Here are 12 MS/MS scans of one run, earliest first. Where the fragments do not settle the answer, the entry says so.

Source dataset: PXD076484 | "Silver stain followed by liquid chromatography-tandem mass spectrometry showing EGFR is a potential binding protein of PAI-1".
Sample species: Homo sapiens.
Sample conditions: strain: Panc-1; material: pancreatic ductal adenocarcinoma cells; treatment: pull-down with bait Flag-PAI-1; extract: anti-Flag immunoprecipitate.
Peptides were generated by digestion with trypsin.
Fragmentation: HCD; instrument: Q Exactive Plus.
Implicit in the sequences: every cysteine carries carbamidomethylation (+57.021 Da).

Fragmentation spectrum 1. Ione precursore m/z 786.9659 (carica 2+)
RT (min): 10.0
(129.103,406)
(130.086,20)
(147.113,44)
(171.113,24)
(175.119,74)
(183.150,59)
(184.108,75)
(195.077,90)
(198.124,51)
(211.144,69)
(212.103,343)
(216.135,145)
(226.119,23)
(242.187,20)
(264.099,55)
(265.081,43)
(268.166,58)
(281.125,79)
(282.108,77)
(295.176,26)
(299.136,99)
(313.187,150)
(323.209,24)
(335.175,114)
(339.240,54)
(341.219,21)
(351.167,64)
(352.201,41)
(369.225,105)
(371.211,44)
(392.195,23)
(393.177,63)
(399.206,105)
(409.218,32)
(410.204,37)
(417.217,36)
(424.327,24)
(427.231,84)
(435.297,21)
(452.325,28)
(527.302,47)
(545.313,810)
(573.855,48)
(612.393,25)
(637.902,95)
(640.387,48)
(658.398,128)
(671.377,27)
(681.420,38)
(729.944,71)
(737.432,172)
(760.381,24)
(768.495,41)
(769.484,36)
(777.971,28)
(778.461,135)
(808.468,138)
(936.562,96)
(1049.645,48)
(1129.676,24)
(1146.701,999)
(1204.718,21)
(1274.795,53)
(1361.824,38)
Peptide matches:
1. NPSKPIKAPSALPPR: 0.99
PTMs: none | Monoisotopic mass: 1571.9148 Da | Precursor mass error: +1.6 ppm | Species: Homo sapiens | Precursor neutral mass: 1571.917 Da
Explained peaks:
1146.701 y11
212.103 b2
737.432 y7
313.187 int. PSK
216.135 int. SK
808.468 y8
369.225 y3
299.136 b3
936.562 y9
637.902 y12++
195.077 b2-NH3
427.231 b4
281.125 b3-H2O
282.108 b3-NH3
184.108 a2
175.119 y1
729.944 y14++
211.144 int. PI
183.150 int. PI-CO
339.240 int. KPI
1274.795 y12
198.124 int. SK-H2O
573.855 y11++
1049.645 y10
352.201 y3-NH3
681.420 y13++
1361.824 y13
410.204 b4-NH3
409.218 b4-H2O
295.176 int. PSK-H2O
1129.676 y11-NH3
1204.718 b12
242.187 int. IK

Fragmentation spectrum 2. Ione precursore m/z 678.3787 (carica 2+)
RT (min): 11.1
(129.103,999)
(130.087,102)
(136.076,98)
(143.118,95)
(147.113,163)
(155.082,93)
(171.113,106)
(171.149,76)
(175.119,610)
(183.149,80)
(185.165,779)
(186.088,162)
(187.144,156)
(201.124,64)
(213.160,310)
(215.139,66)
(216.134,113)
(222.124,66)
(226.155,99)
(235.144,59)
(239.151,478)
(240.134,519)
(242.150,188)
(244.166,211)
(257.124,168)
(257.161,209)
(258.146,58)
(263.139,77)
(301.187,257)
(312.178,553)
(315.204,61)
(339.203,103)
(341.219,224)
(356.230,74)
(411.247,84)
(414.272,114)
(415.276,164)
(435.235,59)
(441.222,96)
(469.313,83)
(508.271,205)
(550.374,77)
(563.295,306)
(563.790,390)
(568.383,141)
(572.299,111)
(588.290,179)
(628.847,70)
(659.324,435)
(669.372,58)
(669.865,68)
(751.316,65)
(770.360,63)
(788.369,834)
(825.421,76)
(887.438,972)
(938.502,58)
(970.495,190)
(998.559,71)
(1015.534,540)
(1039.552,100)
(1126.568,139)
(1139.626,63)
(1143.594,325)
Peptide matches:
1. VIQKVEAFEHR: 0.99
PTMs: none | Monoisotopic mass: 1354.7357 Da | Precursor mass error: +5.2 ppm | Species: Homo sapiens | Precursor neutral mass: 1354.743 Da
Explained peaks:
887.438 y7
788.369 y6
185.165 a2
175.119 y1
312.178 y2
1015.534 y8
659.324 y5
563.790 y9-NH3++
1143.594 y9
213.160 b2
563.295 y9-H2O++
341.219 b3
257.161 int. QK
508.271 y8++
242.150 int. IQ
588.290 y4
568.383 b5
1126.568 y9-NH3
572.299 y9++
441.222 y3
469.313 b4
550.374 b5-H2O
356.230 int. QKV
628.847 y10++
669.865 precursor-NH3++
770.360 y6-H2O
669.372 precursor-H2O++
Likely co-fragmented peptide: SKVTLLEGDHVR/2 at m/z 677.38, with b2 216.134, b3 315.204, y3 411.247, y7 825.421, y8 938.502, y9 1039.552

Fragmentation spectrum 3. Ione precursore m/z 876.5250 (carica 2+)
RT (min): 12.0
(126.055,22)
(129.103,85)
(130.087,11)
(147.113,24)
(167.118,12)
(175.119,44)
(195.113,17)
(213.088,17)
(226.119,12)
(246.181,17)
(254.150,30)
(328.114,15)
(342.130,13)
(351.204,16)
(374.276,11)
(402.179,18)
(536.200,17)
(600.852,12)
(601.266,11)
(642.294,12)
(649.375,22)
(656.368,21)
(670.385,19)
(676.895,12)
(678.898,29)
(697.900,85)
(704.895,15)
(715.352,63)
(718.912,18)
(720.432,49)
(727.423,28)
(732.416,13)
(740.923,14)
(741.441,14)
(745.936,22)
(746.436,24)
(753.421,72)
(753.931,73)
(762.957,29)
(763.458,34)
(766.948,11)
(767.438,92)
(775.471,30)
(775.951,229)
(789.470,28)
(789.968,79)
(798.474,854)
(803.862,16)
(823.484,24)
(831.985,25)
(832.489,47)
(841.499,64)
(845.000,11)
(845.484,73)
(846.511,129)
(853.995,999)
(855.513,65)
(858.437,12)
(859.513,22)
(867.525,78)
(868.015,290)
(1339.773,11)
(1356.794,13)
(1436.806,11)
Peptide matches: none found
Precursor neutral mass: 1751.035 Da

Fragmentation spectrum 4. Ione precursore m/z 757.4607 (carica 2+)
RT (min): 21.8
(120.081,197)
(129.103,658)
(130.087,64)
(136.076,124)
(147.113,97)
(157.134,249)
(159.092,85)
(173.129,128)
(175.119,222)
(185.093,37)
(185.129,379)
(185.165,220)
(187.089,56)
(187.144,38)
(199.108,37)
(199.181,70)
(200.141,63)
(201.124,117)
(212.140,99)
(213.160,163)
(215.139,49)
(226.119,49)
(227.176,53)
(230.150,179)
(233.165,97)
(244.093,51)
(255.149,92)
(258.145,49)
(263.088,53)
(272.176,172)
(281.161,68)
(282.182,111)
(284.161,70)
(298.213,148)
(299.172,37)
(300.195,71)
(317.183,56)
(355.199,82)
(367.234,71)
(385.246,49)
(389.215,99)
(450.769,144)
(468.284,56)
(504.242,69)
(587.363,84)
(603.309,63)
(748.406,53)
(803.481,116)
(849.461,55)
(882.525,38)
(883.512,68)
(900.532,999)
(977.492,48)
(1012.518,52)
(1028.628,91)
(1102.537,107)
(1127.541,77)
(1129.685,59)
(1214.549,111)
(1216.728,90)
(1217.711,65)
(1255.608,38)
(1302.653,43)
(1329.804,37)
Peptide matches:
1. AILSTKPPGTFLLR: 0.99
PTMs: none | Monoisotopic mass: 1512.9028 Da | Precursor mass error: +2.7 ppm | Species: Homo sapiens | Precursor neutral mass: 1512.907 Da
Explained peaks:
900.532 y8
185.129 b2
157.134 a2
175.119 y1
120.081 immonium F
230.150 int. TK
298.213 b3
450.769 y8++
173.129 int. LS-CO
201.124 int. LS
803.481 y7
212.140 int. TK-H2O
1028.628 y9
367.234 b4-H2O
199.181 int. IL-CO
883.512 y8-NH3
1129.685 y10
317.183 int. STK
468.284 b5-H2O
227.176 int. IL
385.246 b4
882.525 y8-H2O
1329.804 y12
299.172 int. STK-H2O
Likely co-fragmented peptide: LVSIGAEEIVDGNAK/2 at m/z 757.91, with y1 147.113, b2 213.160, b3 300.195, y4 389.215, y5 504.242, y6 603.309, y11 1102.537, y13 1302.653

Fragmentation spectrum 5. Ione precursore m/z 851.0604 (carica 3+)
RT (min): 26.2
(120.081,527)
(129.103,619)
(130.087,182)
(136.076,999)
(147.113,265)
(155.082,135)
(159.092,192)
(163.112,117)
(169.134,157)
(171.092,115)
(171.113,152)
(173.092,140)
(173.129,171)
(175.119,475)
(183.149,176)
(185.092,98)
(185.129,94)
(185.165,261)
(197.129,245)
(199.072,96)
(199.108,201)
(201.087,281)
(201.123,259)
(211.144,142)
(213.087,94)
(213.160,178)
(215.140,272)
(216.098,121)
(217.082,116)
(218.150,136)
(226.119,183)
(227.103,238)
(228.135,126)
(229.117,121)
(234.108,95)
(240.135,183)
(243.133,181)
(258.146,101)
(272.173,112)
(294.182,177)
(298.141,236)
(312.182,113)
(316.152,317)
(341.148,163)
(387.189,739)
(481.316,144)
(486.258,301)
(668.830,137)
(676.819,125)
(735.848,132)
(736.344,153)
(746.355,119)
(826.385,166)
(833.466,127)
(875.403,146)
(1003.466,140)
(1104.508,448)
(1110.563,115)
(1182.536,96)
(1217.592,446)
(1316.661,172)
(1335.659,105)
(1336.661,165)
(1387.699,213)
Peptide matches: none found
Precursor neutral mass: 2550.159 Da

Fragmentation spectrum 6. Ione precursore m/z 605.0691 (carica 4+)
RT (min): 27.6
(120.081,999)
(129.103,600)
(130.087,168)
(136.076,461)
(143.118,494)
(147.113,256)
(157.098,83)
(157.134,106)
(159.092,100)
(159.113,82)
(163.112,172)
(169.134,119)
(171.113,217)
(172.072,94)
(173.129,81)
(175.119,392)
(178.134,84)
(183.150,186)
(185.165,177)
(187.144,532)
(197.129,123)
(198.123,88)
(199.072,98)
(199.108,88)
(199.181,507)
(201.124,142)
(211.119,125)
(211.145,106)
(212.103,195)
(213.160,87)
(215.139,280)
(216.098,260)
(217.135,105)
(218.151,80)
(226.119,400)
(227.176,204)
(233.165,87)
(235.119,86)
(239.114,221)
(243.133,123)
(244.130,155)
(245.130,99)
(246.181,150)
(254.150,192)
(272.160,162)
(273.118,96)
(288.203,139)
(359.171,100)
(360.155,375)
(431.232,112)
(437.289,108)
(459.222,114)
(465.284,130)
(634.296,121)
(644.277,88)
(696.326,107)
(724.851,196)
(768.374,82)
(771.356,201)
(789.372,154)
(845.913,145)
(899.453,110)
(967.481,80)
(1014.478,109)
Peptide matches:
1. GLTIVGSVLEGTYLDKHMEAQR: 0.99
PTMs: none | Monoisotopic mass: 2416.2420 Da | Precursor mass error: +2.2 ppm | Species: Homo sapiens | Precursor neutral mass: 2416.247 Da
Explained peaks:
143.118 a2
136.076 immonium Y
226.119 int. VGS-H2O
175.119 y1
171.113 b2
771.356 y6
724.851 y12++
254.150 b3-H2O
272.160 b3
244.130 int. VGS
789.372 y13++
845.913 y14++
634.296 y5
899.453 y7
1014.478 y8
967.481 y17++

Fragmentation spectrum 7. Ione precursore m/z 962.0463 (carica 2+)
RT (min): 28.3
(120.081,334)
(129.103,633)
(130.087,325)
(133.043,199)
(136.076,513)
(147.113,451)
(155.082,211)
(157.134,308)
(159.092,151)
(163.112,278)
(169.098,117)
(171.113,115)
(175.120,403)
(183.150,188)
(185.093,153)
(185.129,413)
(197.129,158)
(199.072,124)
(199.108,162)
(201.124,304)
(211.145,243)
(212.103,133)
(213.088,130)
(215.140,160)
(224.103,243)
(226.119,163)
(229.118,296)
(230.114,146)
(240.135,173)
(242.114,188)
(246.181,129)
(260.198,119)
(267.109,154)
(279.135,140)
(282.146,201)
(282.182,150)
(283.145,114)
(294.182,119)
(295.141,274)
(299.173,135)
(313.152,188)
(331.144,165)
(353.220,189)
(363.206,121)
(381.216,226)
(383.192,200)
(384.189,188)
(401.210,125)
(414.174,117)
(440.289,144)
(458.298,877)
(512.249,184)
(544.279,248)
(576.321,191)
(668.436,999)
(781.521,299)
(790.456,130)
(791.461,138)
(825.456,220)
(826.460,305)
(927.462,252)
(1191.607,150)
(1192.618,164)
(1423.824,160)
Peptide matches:
1. ALESVTNENAIIPLPTIK: 0.90
PTMs: none | Monoisotopic mass: 1922.0724 Da | Precursor mass error: +2.9 ppm | Species: Homo sapiens | Precursor neutral mass: 1922.078 Da
Explained peaks:
668.436 y6
458.298 y4
129.103 y1-H2O
147.113 y1
185.129 b2
130.087 y1-NH3
157.134 a2
781.521 y7
383.192 b4-H2O
1423.824 y13
440.289 y4-H2O
299.173 int. NAI
260.198 y2

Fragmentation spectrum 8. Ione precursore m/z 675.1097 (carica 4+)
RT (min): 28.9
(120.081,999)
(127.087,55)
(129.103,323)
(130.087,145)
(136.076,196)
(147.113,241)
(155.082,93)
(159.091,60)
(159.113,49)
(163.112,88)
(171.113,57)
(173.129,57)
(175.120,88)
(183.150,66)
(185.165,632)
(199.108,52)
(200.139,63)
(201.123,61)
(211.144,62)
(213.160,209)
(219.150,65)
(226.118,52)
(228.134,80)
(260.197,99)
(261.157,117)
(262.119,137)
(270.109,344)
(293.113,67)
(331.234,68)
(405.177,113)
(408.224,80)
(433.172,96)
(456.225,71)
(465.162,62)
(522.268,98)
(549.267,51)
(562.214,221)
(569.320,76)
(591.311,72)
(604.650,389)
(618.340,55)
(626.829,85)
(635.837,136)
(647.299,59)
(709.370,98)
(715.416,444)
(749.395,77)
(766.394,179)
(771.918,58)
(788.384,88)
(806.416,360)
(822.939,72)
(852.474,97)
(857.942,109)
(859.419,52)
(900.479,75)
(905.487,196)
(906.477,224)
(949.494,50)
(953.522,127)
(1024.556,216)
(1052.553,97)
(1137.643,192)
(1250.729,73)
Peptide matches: no confident match
Precursor neutral mass: 2696.410 Da
Some peaks fit a peptide that may have been co-isolated: VLPGDYEILATHPTWALK/3 at m/z 675.37, with y1 147.113, b2 213.160, y2 260.197, y3 331.234, y6 715.416, y7 852.474, y8 953.522, y9 1024.556, y10 1137.643, y11 1250.729

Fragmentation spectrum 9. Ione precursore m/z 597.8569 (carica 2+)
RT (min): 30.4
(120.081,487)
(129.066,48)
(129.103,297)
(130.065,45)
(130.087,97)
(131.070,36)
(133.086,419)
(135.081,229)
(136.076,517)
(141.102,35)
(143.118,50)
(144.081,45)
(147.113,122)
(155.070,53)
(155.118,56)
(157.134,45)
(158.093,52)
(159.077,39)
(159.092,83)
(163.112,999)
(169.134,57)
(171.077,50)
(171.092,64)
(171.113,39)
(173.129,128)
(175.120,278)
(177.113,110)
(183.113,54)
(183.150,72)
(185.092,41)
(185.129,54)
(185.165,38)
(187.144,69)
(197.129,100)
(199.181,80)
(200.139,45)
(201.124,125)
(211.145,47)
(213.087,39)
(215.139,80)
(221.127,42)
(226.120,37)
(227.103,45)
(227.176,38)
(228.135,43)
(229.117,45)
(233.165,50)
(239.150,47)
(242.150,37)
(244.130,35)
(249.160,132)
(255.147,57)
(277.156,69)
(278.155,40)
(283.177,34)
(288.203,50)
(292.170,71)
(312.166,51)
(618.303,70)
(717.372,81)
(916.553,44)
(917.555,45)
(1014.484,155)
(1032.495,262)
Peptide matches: unassigned
Precursor neutral mass: 1193.699 Da

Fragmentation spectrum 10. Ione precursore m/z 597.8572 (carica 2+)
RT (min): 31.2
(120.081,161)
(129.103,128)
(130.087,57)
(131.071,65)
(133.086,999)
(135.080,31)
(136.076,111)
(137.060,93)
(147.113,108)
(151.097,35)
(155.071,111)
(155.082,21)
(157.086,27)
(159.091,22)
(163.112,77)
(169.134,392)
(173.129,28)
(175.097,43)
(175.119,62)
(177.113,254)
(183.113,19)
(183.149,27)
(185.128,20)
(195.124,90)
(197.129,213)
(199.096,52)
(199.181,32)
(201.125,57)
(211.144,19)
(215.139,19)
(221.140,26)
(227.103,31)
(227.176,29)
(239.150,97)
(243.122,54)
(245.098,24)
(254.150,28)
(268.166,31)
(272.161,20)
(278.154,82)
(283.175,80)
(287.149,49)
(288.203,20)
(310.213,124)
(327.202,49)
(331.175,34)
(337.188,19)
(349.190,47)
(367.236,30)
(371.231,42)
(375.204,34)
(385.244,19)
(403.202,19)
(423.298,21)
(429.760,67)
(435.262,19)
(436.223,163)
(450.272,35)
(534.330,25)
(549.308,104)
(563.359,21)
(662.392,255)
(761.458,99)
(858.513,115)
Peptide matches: no confident match
Precursor neutral mass: 1193.700 Da

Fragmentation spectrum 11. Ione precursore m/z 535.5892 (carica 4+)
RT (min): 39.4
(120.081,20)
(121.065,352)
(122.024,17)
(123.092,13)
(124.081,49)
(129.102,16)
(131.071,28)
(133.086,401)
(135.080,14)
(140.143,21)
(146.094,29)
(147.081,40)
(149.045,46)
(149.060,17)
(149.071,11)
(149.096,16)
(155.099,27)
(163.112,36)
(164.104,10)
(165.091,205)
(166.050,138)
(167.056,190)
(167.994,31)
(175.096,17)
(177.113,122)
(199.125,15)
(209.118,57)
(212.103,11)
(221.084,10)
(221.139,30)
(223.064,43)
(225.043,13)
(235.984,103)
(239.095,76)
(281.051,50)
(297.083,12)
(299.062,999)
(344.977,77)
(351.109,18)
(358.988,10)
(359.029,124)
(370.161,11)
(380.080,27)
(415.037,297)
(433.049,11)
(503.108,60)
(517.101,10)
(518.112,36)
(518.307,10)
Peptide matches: unidentified
Precursor neutral mass: 2138.328 Da

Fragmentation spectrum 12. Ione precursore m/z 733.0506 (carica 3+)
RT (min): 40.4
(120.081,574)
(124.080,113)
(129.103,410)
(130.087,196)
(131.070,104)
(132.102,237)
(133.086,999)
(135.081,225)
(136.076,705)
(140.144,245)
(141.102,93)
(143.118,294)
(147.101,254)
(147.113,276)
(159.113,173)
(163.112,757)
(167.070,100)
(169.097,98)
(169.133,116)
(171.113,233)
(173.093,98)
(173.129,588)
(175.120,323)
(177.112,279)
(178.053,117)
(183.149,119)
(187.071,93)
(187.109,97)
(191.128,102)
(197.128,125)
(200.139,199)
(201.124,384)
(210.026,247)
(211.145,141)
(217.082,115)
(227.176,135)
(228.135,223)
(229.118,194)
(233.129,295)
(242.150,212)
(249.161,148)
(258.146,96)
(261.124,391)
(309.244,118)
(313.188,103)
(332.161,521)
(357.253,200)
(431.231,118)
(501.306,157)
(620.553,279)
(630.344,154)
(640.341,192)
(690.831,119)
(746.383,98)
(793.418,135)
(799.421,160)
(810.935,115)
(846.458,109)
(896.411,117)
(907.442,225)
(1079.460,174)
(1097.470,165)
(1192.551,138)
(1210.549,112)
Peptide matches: no reliable match
Precursor neutral mass: 2196.130 Da